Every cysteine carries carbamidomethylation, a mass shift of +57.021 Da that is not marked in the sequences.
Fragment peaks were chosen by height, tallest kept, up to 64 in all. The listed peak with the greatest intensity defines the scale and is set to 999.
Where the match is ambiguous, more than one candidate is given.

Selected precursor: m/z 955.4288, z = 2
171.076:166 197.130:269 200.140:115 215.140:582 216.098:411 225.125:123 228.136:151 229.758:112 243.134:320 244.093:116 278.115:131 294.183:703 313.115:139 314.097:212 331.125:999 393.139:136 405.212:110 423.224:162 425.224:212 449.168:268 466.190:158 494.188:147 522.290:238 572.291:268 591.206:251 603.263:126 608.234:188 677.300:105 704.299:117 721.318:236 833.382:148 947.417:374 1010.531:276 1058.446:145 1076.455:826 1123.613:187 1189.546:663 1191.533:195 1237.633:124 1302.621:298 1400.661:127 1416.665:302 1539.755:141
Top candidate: TNDYNLIENCTFMFK (prob. 99%)
Modifications: only the fixed ones | Intensity explained: 66% | Neutral mass: 1908.843 Da | Stretches of unproven order: T1-N2, C10-T11, F14-K15
Peak assignments: y2 294.183, y3 425.224, y4 572.291, y6 833.382, y7 947.417, y8 1076.455, y9 1189.546, y10 1302.621, y11 1416.665, b2 216.098, b3 331.125, b4 494.188, b5 608.234, b6 721.318, y8-H2O 1058.446, b3-H2O 313.115, b3-NH3 314.097, b5-NH3 591.206, b6-NH3 704.299, int. NL-CO 200.140, int. NL 228.136, int. EN 244.093, int. YN 278.115, int. NDY 393.139
Probably co-isolated: EIESTNNLNFNIVEFK, charge 2, m/z 955.98; its peaks: b2 243.134, y3 423.224, y4 522.290, y8 1010.531, y9 1123.613

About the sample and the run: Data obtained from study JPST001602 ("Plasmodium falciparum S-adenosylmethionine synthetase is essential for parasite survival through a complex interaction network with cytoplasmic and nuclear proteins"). Experimental condition: organism: Plasmodium falciparum; strain: NF54; extract: streptavidin pull-down of biotinylated proteins; method: nanoLC-MS/MS Orbitrap Exploris 480 DDA positive mode. Protein digestion was performed with trypsin. The method of fragmentation was HCD.